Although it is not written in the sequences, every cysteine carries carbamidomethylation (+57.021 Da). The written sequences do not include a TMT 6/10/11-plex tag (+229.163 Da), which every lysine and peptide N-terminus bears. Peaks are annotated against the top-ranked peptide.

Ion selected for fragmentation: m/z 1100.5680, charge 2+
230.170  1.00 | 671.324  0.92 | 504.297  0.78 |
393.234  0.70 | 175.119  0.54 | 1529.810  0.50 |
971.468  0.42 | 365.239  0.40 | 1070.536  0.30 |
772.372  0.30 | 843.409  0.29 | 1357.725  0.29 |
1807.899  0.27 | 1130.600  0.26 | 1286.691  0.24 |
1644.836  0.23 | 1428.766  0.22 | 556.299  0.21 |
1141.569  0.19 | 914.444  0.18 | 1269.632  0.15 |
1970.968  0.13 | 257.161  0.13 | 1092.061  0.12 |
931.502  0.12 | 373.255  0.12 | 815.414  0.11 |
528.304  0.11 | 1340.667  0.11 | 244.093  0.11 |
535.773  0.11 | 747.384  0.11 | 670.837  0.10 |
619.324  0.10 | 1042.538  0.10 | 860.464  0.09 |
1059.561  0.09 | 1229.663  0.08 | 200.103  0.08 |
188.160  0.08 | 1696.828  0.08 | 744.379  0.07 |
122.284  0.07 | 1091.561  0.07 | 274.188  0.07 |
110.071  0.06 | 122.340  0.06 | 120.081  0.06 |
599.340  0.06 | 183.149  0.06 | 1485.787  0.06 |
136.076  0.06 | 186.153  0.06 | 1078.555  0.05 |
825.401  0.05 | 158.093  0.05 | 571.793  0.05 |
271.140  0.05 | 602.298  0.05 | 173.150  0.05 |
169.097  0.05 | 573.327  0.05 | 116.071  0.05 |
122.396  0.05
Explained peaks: 175.12 -> y1 | 274.19 -> y2 | 373.26 -> y3 | 504.30 -> y4 | 619.32 -> y5 | 747.38 -> y6 | 860.46 -> y7 | 931.50 -> y8 | 1059.56 -> y9 | 1130.60 -> y10 | 1229.66 -> y11 | 1286.69 -> y12 | 1357.73 -> y13 | 1428.77 -> y14 | 1529.81 -> y15 | 1644.84 -> y16 | 1807.90 -> y17 | 393.23 -> b1 | 556.30 -> b2 | 671.32 -> b3 | 772.37 -> b4 | 843.41 -> b5 | 914.44 -> b6 | 971.47 -> b7 | 1070.54 -> b8 | 1141.57 -> b9 | 1269.63 -> b10 | 1340.67 -> b11 | 1696.83 -> b14 | 158.09 -> y1-NH3 | 257.16 -> y2-NH3 | 602.30 -> y5-NH3 | 1042.54 -> y9-NH3 | 825.40 -> b5-H2O | 365.24 -> a1 | 528.30 -> a2 | 744.38 -> a4 | 815.41 -> a5 | 1091.56 -> precursor-H2O^2 | 1092.06 -> precursor-NH3^2 | 200.10 -> internal-AQ | 244.09 -> internal-QD | 271.14 -> internal-AQA | 136.08 -> imm Y | 230.17 -> tag ion
Candidates, best first:
1. YYDTAAGVAQAIQDMVVR: very strong
Theoretical neutral mass: 2199.1197 Da
Precursor mass error: +0.8 ppm
Source protein: Methylthioribose-1-phosphate isomerase (mtnA, Q31LP7)
Protein positions: 30-47

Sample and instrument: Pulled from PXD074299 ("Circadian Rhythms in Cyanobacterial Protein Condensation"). The sample is from Synechococcus elongatus PCC 7942 = FACHB-805. The digest was prepared with trypsin. MS/MS on Orbitrap Fusion Lumos, fragmentation by HCD.